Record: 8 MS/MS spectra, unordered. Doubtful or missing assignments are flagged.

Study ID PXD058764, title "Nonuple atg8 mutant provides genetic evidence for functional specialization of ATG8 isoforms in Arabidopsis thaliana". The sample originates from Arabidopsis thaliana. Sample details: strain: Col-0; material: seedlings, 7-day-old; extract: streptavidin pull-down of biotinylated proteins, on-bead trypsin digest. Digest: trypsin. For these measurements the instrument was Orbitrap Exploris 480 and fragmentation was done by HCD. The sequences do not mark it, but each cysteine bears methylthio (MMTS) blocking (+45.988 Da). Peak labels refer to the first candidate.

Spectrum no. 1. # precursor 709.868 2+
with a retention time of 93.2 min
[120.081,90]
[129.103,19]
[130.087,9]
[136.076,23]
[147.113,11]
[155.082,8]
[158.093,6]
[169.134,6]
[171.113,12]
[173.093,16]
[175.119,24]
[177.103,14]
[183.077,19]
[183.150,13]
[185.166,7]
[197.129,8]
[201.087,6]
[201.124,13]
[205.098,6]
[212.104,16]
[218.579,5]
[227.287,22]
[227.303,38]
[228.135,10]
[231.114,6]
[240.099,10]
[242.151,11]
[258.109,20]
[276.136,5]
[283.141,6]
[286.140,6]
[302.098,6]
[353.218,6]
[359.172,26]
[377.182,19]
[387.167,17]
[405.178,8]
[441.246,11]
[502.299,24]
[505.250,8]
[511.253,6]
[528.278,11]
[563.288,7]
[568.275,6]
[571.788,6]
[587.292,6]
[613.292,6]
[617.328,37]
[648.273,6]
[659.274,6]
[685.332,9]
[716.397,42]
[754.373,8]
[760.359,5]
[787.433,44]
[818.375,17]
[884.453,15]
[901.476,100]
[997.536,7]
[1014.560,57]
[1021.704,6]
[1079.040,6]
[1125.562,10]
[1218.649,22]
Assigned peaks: 901.48 y8; 120.08 imm. F; 1014.56 y9; 787.43 y7; 716.40 y6; 617.33 y5; 502.30 y4; 175.12 y1; 1218.65 y11; 258.11 b3; 183.08 b2-H2O; 377.18 a4; 387.17 b4-H2O; 173.09 a2; 884.45 y8-NH3; 177.10 internal GF-CO; 171.11 internal AV; 240.10 b3-H2O; 228.14 internal LN; 685.33 b7-H2O; 405.18 b4; 997.54 y9-NH3; 205.10 internal GF; 158.09 y1-NH3; 201.09 b2; 286.14 internal AVD; 276.14 internal AGF
First choice: EAGFLNAVDEVVR (99%)
Calculated monoisotopic mass: 1417.7201 Da; Cleavages seen: 9 of 12; Residues whose order the peaks leave open: E1-A2, E10-V12

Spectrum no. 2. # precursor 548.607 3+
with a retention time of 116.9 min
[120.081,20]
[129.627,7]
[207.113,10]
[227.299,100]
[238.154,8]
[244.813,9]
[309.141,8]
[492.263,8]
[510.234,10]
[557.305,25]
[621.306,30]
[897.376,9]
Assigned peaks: 621.31 y5; 557.31 y5-CH4SO; 120.08 imm. F; 510.23 b4; 207.11 a2; 492.26 y4
First choice: SFQFVSDLVEGLM(+15.99)R (60%); none of these (40%)

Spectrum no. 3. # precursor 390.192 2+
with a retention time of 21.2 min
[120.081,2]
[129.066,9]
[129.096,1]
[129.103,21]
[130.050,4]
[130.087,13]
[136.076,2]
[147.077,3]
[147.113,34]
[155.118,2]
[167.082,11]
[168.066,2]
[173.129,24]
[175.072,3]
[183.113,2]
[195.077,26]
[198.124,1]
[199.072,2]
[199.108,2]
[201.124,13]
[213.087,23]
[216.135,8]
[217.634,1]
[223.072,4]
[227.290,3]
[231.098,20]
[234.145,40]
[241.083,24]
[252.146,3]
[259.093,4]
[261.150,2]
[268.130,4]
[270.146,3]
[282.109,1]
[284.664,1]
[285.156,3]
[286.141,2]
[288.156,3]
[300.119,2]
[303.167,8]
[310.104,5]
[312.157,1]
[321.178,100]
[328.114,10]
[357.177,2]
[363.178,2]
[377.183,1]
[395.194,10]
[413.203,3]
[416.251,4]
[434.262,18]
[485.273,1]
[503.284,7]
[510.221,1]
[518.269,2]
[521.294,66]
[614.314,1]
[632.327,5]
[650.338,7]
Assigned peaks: 321.18 y3; 521.29 y5; 234.15 y2; 147.11 y1; 241.08 b2-H2O; 173.13 internal SL-CO; 129.10 y1-H2O; 231.10 a2; 434.26 y4; 130.09 y1-NH3; 201.12 internal SL; 328.11 b3-H2O; 303.17 y3-H2O; 216.14 y2-H2O; 650.34 y6; 503.28 y5-H2O; 632.33 y6-H2O; 416.25 y4-H2O; 259.09 b2; 175.07 internal SS; 288.16 internal SLS; 270.15 internal SLS-H2O; 147.08 internal SS-CO; 252.15 y5-H2O^2+; 183.11 internal SL-H2O; 261.15 y5^2+; 217.63 y4^2+
First choice: EESLSSK (99%)
Calculated monoisotopic mass: 778.3709 Da; Cleavages seen: 6 of 6; Residues whose order the peaks leave open: none

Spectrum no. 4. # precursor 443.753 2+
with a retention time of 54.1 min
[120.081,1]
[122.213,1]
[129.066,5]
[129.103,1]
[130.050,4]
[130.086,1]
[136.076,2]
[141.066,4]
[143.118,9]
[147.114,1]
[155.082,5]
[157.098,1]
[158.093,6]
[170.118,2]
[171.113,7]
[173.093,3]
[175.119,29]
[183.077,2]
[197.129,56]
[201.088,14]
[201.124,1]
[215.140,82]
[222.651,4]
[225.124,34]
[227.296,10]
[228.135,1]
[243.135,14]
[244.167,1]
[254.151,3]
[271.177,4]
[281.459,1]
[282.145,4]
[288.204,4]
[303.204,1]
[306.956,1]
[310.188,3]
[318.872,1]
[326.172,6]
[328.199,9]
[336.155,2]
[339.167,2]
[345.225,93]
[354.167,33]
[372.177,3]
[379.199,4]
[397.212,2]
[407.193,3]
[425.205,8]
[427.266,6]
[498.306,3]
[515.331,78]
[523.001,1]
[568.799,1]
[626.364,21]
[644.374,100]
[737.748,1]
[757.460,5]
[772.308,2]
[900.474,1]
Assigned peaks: 644.37 y6; 345.23 y3; 215.14 a2; 515.33 y5; 225.12 b2-H2O; 354.17 b3-H2O; 175.12 y1; 626.36 y6-H2O; 201.09 internal EA; 243.14 b2; 328.20 y3-NH3; 143.12 internal AV-CO; 425.21 b4-H2O; 171.11 internal AV; 158.09 y1-NH3; 427.27 y4-NH3; 757.46 y7; 271.18 y2-NH3; 222.65 y4^2+; 288.20 y2; 498.31 y5-NH3; 173.09 internal EA-CO; 372.18 b3; 183.08 internal EA-H2O; 129.10 internal VG-CO; 228.14 internal AVG; 157.10 internal VG
First choice: ELEAVGLR (99%)
Calculated monoisotopic mass: 885.4920 Da; Cleavages seen: 7 of 7; Residues whose order the peaks leave open: none

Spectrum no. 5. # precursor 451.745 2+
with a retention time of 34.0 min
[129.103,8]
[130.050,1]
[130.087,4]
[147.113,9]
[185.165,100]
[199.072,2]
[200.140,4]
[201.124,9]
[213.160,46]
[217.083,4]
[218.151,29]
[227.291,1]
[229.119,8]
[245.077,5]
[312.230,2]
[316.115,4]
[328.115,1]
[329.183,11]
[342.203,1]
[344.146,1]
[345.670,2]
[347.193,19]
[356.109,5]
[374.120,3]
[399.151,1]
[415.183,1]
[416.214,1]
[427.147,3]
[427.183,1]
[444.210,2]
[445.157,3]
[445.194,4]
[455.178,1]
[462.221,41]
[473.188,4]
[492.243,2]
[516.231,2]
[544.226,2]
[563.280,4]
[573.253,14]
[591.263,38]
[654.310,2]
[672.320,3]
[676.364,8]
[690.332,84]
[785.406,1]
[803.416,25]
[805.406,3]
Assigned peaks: 185.17 a2; 690.33 y6; 213.16 b2; 462.22 y4; 591.26 y5; 803.42 y7; 347.19 y3; 573.25 y5-H2O; 329.18 y3-H2O; 147.11 y1; 201.12 internal VE-CO; 229.12 internal VE; 129.10 y1-H2O; 245.08 internal ED; 217.08 internal ED-CO; 445.19 y4-NH3; 130.09 y1-NH3; 316.12 internal EDA; 672.32 y6-H2O; 445.16 internal EDAE; 444.21 y4-H2O; 345.67 y6^2+; 312.23 b3; 342.20 internal IVE; 785.41 y7-H2O; 415.18 internal VEDA; 344.15 internal VED
First choice: VIVEDAEK (55%); none of these (45%)

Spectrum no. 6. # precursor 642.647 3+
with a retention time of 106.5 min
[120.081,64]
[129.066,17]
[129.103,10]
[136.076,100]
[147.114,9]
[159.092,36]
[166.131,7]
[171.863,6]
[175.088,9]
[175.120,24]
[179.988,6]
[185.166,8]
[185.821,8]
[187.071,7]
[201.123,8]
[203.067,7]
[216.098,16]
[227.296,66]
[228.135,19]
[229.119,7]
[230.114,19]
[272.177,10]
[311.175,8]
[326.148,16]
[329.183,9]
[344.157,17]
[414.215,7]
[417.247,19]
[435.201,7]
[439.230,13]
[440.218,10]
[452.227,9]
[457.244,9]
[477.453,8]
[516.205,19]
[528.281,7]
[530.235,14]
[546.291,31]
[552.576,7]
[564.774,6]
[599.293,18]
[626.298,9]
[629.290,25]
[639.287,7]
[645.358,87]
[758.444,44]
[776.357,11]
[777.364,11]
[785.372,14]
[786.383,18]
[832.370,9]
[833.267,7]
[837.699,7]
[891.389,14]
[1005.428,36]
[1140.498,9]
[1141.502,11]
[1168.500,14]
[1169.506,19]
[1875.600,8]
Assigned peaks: 136.08 imm. Y; 645.36 y5; 120.08 imm. F; 758.44 y6; 1005.43 b8; 546.29 y4; 629.29 b5; 175.12 y1; 1169.51 b9 iso1; 516.21 b4; 417.25 y3; 1168.50 b9; 891.39 b7; 1141.50 a9 iso1; 776.36 b6; 1140.50 a9; 201.12 internal DL-CO; 528.28 y4-H2O; 229.12 internal DL
First choice: DREDLFDNYIVELER (99%)
Calculated monoisotopic mass: 1924.9167 Da; Cleavages seen: 10 of 14; Residues whose order the peaks leave open: D1-D4, L13-E14

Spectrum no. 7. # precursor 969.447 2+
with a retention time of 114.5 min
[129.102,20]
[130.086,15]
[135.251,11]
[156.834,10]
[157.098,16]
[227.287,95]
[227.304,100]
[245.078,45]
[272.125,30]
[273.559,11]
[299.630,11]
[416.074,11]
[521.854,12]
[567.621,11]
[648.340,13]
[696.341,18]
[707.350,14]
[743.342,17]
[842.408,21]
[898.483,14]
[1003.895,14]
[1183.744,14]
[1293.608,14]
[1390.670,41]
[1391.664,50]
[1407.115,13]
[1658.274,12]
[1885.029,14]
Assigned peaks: 1391.66 y11 iso1; 1390.67 y11; 272.13 b3; 129.10 a2; 743.34 internal PFCVHL; 157.10 b2; 130.09 y1-NH3; 898.48 y7; 1293.61 y10; 648.34 y5
First choice: GVDEFPFCVHLVSWEK (90%)
Calculated monoisotopic mass: 1936.8852 Da; Cleavages seen: 6 of 15; Residues whose order the peaks leave open: G1-V2, E4-F5, F7-V9, H10-L11, V12-K16

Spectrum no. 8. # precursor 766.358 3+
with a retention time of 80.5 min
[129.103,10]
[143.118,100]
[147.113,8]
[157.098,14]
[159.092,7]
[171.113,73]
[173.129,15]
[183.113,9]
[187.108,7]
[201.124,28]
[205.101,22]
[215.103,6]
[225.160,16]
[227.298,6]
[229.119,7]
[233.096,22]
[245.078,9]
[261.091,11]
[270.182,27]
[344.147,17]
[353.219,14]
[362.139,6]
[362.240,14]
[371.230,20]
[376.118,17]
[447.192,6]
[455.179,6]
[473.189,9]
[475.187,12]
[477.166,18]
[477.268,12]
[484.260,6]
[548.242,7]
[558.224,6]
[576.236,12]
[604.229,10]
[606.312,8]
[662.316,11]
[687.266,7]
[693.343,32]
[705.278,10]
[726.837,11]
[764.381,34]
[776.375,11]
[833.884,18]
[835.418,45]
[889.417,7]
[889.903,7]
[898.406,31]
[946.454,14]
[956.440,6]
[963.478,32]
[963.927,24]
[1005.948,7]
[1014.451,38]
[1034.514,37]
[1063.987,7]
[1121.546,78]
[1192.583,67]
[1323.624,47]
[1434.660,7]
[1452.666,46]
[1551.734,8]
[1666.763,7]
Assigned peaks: 143.12 a2; 1121.55 y11; 171.11 b2; 1192.58 y12; 1323.62 y13; 1452.67 y14; 835.42 y8; 1014.45 y19^2+; 1034.51 y10; 764.38 y7; 963.48 y9; 693.34 y6; 898.41 y17^2+; 201.12 internal VT; 270.18 b3; 963.93 y18^2+; 233.10 internal TM; 205.10 internal TM-CO; 371.23 b4; 833.88 y16^2+; 477.17 internal TMED; 376.12 internal MED; 344.15 internal EDV; 173.13 internal VT-CO; 946.45 y9-NH3; 353.22 b4-H2O; 362.24 y3; 475.19 internal MEDV; 477.27 y4; 726.84 y14^2+; 261.09 internal ME; 776.38 y15^2+; 662.32 y13^2+; 129.10 y1-H2O; 473.19 internal EDVE; 183.11 internal VT-H2O; 245.08 internal ED; 1551.73 y15; 606.31 y5; 147.11 y1; 1666.76 y16; 1063.99 y20^2+; 229.12 internal VE; 187.11 internal DV-CO; 1434.66 y14-H2O; 215.10 internal DV; 362.14 internal TME; 956.44 b9-H2O; 484.26 b5-H2O
First choice: GLVTMEDVEMASAQAASEDSKK (99%)
Calculated monoisotopic mass: 2296.0563 Da; Cleavages seen: 19 of 21; Residues whose order the peaks leave open: G1-L2, S20-K21